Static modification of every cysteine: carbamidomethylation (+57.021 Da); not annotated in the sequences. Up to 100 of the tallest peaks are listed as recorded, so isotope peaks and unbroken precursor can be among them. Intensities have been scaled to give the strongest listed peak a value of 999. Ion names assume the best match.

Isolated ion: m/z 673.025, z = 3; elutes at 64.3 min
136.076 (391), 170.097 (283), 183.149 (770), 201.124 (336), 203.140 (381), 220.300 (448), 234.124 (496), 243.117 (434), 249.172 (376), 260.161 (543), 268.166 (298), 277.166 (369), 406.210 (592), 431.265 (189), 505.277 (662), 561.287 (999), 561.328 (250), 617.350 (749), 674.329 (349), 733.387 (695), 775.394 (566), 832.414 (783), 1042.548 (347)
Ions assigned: y6 at 775.394 | y7 at 832.414 | y9 at 1042.548 | b2 at 277.166 | b3 at 406.210 | b4 at 505.277 | b6 at 733.387 | a2 at 249.172 | int. PLG at 268.166
Ranked matches:
1. (+26)-IHEVLDLEPLGPVCPFR | uncertain, 40%
Precursor neutral mass: 2016.053 Da

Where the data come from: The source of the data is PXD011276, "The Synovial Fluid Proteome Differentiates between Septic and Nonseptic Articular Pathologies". The sample was prepared from Equus caballus. Experimental condition: material: synovial fluid; health: healthy; collection: post mortem, abattoir; extract: ProteoMiner low-abundance protein enrichment, on-bead tryptic digest. The digest was prepared with trypsin. The instrument was Q Exactive.